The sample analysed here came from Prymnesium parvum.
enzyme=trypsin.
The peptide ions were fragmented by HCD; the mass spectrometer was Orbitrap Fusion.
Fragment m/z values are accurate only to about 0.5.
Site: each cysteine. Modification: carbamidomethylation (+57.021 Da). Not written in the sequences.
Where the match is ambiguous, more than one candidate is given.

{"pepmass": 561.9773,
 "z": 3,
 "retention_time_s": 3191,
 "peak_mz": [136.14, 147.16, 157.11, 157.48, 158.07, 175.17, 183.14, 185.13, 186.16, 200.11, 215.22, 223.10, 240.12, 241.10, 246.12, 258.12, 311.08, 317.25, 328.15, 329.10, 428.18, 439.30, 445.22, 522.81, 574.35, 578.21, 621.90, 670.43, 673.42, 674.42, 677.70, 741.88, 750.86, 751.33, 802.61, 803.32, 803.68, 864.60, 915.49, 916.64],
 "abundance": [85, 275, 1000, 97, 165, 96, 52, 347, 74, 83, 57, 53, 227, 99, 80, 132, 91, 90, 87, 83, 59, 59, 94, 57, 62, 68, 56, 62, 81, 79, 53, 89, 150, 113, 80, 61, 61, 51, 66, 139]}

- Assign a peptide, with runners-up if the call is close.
  * AIEQAQKLEVEQAVK (confidence 0.99)

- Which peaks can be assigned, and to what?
  147.16 → y1
246.12 → y2
317.25 → y3
445.22 → y4
223.10 → y4++
574.35 → y5
673.42 → y6
915.49 → y8
522.81 → y9++
621.90 → y11++
750.86 → y13++
185.13 → b2
428.18 → y4-NH3
864.60 → b8-H2O
157.11 → a2
741.88 → y13-NH3++ or y13-H2O++